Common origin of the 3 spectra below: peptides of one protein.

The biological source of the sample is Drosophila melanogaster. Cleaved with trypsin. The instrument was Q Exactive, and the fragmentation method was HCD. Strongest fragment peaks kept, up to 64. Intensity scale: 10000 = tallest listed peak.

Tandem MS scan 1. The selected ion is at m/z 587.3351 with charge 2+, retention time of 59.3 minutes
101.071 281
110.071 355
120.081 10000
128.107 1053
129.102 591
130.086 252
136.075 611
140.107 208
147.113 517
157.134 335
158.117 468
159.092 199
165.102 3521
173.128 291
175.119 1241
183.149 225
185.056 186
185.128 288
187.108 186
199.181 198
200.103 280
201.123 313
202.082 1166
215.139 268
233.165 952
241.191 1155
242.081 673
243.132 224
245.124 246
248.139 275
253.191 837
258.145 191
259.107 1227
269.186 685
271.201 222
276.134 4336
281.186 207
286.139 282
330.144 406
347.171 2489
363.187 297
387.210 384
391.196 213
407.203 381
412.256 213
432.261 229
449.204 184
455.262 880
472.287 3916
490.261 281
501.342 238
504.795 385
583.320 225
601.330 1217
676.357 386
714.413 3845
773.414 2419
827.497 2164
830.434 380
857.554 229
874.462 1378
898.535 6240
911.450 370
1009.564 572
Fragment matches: 120.081 = immonium F | 898.535 = y8+ | 276.134 = b2+ | 472.287 = y4+ | 714.413 = y6+ | 347.171 = b3+ | 827.497 = y7+ | 175.119 = y1+ | 259.107 = b2-NH3+ | 601.330 = y5+ | 455.262 = y4-NH3+ | 1009.564 = y9-NH3+ | 330.144 = b3-NH3+ | 504.795 = y9-H2O++ | 157.134 = internal AI-CO | 201.123 = internal LS | 173.128 = internal LS-CO | 185.128 = internal AI | 101.071 = immonium Q | 200.103 = internal QA | 248.139 = a2+ | 215.139 = internal LE-CO | 245.124 = y2-NH3+ | 583.320 = y5-H2O+ | 243.132 = internal LE
Ranked matches: {"FQAILEPLSR": "near certain"}

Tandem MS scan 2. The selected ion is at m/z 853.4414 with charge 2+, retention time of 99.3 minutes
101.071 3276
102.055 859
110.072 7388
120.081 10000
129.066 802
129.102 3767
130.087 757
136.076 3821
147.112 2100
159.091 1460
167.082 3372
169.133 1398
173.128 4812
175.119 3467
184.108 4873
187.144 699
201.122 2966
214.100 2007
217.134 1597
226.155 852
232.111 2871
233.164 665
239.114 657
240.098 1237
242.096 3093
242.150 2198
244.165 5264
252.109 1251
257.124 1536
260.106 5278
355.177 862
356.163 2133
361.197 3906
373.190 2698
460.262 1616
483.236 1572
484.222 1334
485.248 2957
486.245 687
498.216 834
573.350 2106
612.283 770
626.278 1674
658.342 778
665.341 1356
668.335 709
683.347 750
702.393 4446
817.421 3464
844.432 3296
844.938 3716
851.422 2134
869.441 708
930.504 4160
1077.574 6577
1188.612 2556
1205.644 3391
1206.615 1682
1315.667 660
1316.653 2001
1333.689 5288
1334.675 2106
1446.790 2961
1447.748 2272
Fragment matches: 120.081 = immonium F | 1077.574 = y8+ | 1333.689 = y10+ | 260.106 = b2+ | 702.393 = y5+ | 930.504 = y7+ | 361.197 = y2+ | 844.938 = parent-H2O++ M+1 | 175.119 = y1+ | 817.421 = y6+ | 844.432 = parent-H2O++ | 101.071 = a1+ | 242.096 = b2-H2O+ | 232.111 = a2+ | 373.190 = b3+ | 1188.612 = y9-NH3+ | 242.150 = internal IQ | 356.163 = b3-NH3+ | 573.350 = y4+ | 1316.653 = y10-NH3+ | 460.262 = y3+ | 483.236 = b4-H2O+ | 257.124 = internal QQ | 159.091 = immonium W | 484.222 = b4-NH3+ | 355.177 = b3-H2O+ | 102.055 = immonium E | 658.342 = y10-H2O++ | 612.283 = b5-NH3+ | 1315.667 = y10-H2O+
Ranked matches: {"QMIQQFLDELVWR": "near certain"}

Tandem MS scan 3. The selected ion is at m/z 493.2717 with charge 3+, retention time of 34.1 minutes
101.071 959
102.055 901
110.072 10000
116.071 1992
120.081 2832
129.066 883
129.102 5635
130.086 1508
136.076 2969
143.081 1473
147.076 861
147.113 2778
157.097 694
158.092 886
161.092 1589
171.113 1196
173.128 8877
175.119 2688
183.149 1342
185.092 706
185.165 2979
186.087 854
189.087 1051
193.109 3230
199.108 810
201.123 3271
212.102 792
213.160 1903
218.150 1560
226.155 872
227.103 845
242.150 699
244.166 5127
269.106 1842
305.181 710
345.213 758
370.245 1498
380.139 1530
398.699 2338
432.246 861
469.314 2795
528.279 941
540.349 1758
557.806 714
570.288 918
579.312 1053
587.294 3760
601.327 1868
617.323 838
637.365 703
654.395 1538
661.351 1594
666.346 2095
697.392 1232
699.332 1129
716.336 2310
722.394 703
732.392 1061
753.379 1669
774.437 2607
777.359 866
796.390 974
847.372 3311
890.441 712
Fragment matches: 129.102 = y1-H2O+ | 244.166 = y2+ | 120.081 = immonium F | 469.314 = b5+ | 147.113 = y1+ | 666.346 = y6+ | 540.349 = b6+ | 753.379 = y7+ | 654.395 = b7+ | 130.086 = y1-NH3+ | 370.245 = b4+ | 579.312 = y5+ | 226.155 = b5-H2O++ | 345.213 = y3+ | 637.365 = b7-NH3+ | 242.150 = internal AVA
Ranked matches: {"KAVAVANASSSFTPK": "near certain"}

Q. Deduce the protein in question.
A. Relative of woc, isoform C (row, A0A0B4KER0).

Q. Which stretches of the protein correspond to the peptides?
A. KAVAVANASSSFTPK (139-153), FQAILEPLSR (448-457), QMIQQFLDELVWR (523-535).

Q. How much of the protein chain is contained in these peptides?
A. Coverage = 38/1301 residues = 3%.